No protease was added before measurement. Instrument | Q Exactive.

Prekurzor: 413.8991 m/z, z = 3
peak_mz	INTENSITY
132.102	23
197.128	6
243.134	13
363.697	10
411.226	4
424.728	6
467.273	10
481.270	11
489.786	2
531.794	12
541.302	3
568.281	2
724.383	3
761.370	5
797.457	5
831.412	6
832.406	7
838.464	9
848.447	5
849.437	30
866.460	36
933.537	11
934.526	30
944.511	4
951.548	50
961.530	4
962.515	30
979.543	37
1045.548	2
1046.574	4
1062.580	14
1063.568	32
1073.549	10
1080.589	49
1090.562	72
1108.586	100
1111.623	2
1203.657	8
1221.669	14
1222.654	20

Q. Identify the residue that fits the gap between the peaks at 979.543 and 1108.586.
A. The gap is 129.043, which matches glutamate (E), residue mass 129.043.

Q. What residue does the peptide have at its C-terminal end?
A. It is leucine or isoleucine (L/I).

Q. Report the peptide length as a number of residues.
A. Residue count: 11.

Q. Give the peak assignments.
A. y1 (132.102); y2-18 (243.134); b8-18^2+ (424.728); b9-18^2+ (481.270); b5 (568.281); b6 (724.383); a8 (838.464); b8-18 (848.447); b8-17 (849.437); b8 (866.460); a9 (951.548); b9-18 (961.530); b9-17 (962.515); b9 (979.543); a10 (1080.589); b10 (1108.586); y10 (1111.623)

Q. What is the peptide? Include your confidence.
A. QPRADRAAIEL
Confidence: 99%

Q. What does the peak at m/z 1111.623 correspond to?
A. The peak at m/z 1111.623 is y10: the last 10 residues (PRADRAAIEL), charge 1+.

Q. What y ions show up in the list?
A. y1 and y10.